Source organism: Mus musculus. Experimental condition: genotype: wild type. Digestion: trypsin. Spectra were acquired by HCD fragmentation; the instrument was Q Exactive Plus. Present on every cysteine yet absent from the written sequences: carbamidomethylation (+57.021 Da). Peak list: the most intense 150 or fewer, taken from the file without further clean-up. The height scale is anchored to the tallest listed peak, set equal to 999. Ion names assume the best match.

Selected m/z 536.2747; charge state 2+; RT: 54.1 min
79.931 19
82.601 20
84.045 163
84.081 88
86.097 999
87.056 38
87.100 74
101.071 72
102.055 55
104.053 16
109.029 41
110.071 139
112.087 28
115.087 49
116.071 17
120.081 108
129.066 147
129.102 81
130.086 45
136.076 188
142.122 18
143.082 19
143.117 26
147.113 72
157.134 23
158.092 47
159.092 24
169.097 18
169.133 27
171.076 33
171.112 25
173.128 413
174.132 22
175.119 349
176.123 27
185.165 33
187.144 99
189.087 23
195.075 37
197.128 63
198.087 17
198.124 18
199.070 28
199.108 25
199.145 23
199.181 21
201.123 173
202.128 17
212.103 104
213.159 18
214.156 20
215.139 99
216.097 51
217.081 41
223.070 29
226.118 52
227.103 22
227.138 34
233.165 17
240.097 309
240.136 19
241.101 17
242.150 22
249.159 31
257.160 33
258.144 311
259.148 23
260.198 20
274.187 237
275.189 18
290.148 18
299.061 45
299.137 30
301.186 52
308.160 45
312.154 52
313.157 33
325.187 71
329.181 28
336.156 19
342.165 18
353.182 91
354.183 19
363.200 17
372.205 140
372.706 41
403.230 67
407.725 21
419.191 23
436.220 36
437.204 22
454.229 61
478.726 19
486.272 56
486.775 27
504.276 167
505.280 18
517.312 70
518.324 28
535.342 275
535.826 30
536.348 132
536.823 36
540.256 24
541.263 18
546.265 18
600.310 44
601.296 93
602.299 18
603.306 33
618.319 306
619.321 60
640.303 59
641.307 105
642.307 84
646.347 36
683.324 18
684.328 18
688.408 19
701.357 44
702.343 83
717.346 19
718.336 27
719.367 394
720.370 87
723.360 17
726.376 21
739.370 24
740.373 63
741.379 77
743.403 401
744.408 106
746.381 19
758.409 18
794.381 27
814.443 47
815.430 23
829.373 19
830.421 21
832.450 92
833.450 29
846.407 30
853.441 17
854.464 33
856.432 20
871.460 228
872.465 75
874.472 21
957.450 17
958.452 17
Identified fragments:
  175.119 y1
  274.187 y2
  403.230 y3
  504.276 y4
  618.319 y5
  719.367 y6
  832.450 y7
  240.097 b2
  353.182 b3
  454.229 b4
  158.092 y1-NH3
  257.160 y2-NH3
  600.310 y5-H2O
  601.296 y5-NH3
  701.357 y6-H2O
  702.343 y6-NH3
  814.443 y7-H2O
  815.430 y7-NH3
  407.725 y7-H2O++
  223.070 b2-NH3
  336.156 b3-NH3
  436.220 b4-H2O
  437.204 b4-NH3
  84.045 a1
  212.103 a2
  325.187 a3
  187.144 int LT-CO
  197.128 int LT-H2O
  198.087 int TN-H2O
  214.156 int QL-CO
  215.139 int LT
  216.097 int TN
  242.150 int QL
  329.181 int LTN
  86.097 imm(L/I)
  87.056 imm(N)
  101.071 imm(Q)
  102.055 imm(E)
  112.087 imm(R-NH3)
  87.100 imm(L/I) isotope
  176.123 y1 isotope
  241.101 b2 isotope
  275.189 y2 isotope
  354.183 b3 isotope
  505.280 y4 isotope
  602.299 y5-NH3 isotope
  619.321 y5 isotope
  720.370 y6 isotope
  833.450 y7 isotope
Leading candidate: [-17.0265]-QQLTNTEVR
Confidence: secure
Modifications: cyclisation to pyroglutamate on the N-terminus
Precursor mass error: -0.7 ppm
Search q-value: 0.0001
Order not shown by the fragments: Q1-Q2